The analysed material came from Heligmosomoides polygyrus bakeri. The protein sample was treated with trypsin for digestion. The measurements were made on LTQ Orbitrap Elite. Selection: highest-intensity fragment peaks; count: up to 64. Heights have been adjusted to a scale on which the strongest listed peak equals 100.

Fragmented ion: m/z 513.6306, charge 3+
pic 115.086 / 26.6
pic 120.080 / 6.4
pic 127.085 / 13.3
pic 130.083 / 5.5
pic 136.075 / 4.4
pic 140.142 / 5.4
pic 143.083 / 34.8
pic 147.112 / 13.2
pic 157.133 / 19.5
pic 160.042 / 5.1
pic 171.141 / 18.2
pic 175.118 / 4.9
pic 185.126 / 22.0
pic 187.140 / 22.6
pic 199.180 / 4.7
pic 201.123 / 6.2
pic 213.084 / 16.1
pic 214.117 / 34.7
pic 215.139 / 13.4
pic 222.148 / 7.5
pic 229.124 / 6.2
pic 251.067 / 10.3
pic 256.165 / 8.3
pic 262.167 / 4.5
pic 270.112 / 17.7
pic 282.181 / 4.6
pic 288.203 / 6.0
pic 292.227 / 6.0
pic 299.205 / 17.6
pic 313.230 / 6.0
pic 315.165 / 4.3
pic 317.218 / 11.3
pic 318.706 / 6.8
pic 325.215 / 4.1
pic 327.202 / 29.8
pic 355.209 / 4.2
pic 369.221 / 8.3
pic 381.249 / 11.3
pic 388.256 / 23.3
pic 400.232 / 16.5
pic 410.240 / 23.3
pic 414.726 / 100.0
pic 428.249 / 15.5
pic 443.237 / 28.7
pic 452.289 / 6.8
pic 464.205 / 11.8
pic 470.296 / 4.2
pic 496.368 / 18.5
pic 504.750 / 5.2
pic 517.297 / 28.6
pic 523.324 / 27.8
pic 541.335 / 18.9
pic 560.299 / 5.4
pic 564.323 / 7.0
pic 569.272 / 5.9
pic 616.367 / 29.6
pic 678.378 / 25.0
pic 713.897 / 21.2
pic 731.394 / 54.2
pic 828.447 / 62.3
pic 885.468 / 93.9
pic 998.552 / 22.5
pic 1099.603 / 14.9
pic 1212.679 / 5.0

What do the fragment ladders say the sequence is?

The precursor is at m/z 513.6306, its charge is 3+, and its neutral mass is 1537.870 Da.

y-ion series, C-terminus onward, starting at 19.018 (water plus a proton):
y1 147.112: +128.094 = K
y3 317.218: +170.106 = a gap, perhaps A + V, or G + L/I
y4 388.256: +71.038 = A
y5 517.297: +129.041 = E
y6 616.367: +99.070 = V
y7 731.394: +115.027 = D
y8 828.447: +97.053 = P
y9 885.468: +57.021 = G
y10 998.552: +113.084 = L/I
y11 1099.603: +101.051 = T
y12 1212.679: +113.076 = L/I
Last y -> MH+ (whole peptide): 326.20 = an unresolved gap

b series from the N-terminal end, starting value H+ (1.007):
b2 143.083: +142.076 = maybe A + A
b3 214.117: +71.034 = A
b4 327.202: +113.085 = L/I
b6 541.335: +214.133 = a gap, perhaps L/I + T

That gives [142.076]ALLTLGPDVEA[170.106]K; these steps do not settle the rest. Each L may be isoleucine.

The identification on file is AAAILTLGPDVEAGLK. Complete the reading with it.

142.076: AA, 142.074 by calculation
170.106: GL, 170.106 by calculation
The peptide's calculated mass is 1537.872 Da.

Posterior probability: 99%
What each peak is: {"a2": 115.086, "b2": 143.083, "y1": 147.112, "b3": 214.117, "int(LT)": 215.139, "int(AAI)": 256.165, "y3-H2O": 299.205, "y3": 317.218, "b4": 327.202, "y4": 388.256, "y8^2": 414.726, "y9^2": 443.237, "y5": 517.297, "b6-H2O": 523.324, "b6": 541.335, "y6": 616.367, "y7": 731.394, "y8": 828.447, "y9": 885.468, "y10": 998.552, "y11": 1099.603, "y12": 1212.679}